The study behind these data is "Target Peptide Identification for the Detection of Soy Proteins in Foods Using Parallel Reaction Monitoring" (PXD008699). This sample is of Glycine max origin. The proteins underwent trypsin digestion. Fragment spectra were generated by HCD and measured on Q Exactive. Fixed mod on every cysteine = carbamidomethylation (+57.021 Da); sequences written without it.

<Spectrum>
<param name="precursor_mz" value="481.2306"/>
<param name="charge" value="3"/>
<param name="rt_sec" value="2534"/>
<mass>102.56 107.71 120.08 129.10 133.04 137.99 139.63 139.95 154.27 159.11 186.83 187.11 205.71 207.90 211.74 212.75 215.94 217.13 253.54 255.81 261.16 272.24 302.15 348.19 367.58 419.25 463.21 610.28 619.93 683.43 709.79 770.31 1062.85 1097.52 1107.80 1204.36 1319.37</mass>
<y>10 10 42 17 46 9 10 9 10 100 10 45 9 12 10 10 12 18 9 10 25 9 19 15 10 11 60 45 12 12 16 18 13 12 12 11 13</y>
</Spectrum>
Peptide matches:
1. SVAPFGLCFN(deam)SNK, 99%
Modified residues: deamidation on N10; Elemental formula: C64H96N16O20S; Theoretical neutral mass: 1440.6708 Da; Intensity explained: 60%; Bonds covered: 6 of 12; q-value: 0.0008; Stretches of unproven order: S1-V2, A3-L7, N12-K13
Fragment matches: 159.11 (a2) | 463.21 (y4) | 133.04 (C(cam) immonium) | 187.11 (b2) | 610.28 (y5) | 120.08 (F immonium) | 261.16 (y2) | 302.15 (internal PFG) | 770.31 (y6) | 129.10 (y1-H2O) | 348.19 (y3)